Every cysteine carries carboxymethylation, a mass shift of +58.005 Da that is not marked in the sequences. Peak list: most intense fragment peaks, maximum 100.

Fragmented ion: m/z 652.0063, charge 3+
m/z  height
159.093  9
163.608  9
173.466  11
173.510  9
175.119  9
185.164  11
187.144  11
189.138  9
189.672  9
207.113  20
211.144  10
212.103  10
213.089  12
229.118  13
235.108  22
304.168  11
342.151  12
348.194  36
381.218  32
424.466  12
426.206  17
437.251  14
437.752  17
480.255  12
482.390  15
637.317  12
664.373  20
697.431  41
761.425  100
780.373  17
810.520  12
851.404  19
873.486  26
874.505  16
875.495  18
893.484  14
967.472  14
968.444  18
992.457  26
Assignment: YAICSALAASALPALVM(+15.99)SK
Assignment confidence: very likely, 90%
Other possibilities: none found
Modified residues: oxidation on M17
Explained intensity: 52%
Cleavages seen: 8 of 18
Measured neutral mass: 1952.997 Da
Peak annotations:
480.255 → y4
664.373 → y6
761.425 → y7
381.218 → y7++
874.505 → y8
437.752 → y8++
235.108 → b2
348.194 → b3
780.373 → b7
851.404 → b8
697.431 → y7-CH4SO
207.113 → a2
211.144 → int LP

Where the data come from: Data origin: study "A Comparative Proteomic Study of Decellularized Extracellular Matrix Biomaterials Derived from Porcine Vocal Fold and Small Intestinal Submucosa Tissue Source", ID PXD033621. Sample origin: Sus scrofa. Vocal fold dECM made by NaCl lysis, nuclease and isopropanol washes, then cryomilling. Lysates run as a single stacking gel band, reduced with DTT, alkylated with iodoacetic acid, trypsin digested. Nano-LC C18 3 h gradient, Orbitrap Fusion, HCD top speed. Experimental condition: material: vocal fold; treatment: decellularized. Cleaved with trypsin. Recorded on Orbitrap Fusion.